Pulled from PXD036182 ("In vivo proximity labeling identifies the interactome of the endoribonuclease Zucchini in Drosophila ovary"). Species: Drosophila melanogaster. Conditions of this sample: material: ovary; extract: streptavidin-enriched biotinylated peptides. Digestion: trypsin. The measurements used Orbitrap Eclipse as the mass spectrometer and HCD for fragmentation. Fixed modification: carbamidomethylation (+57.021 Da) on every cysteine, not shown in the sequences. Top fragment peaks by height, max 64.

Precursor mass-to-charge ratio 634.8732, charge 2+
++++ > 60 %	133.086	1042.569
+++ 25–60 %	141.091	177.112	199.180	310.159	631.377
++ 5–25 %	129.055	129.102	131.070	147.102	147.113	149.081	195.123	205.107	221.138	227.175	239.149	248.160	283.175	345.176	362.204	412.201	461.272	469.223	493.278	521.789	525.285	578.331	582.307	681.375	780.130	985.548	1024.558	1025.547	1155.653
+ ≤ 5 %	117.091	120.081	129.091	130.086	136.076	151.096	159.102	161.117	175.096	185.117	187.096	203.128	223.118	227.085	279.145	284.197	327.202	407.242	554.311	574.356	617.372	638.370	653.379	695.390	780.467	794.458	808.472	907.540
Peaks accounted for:
147.113 → y1 +K
248.160 → y2 +T
362.204 → y3 +N
461.272 → y4 +V
574.356 → y5 +L
631.377 → y6 +G
985.548 → y7 +K(bio)
493.278 → y7 2+
1042.569 → y8 +G
521.789 → y8 2+
1155.653 → y9 +L
578.331 → y9 2+
227.175 → b2 +IL
284.197 → b3 +G
638.370 → b4 +K(bio)
695.390 → b5 +G
808.472 → b6 +L
907.540 → b7 +V
129.102 → y1-H2O
130.086 → y1-NH3
345.176 → y3-NH3
1024.558 → y8-H2O
1025.547 → y8-NH3
199.180 → a2
327.202 → int(LVN)
412.201 → int(GK(bio))
469.223 → int(GK(bio)G)
525.285 → int(LGK(bio))
582.307 → int(LGK(bio)G)
Top candidate: ILGK(bio)GLVNTK, 0.90
Modifications: biotinylation on K4
Explained intensity: 48%
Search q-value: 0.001
From protein: DEAD-box helicase Dbp80 (Dbp80, O61305)
Protein positions: 46-55
Taxon: Drosophila melanogaster
Observed mass: 1267.732 Da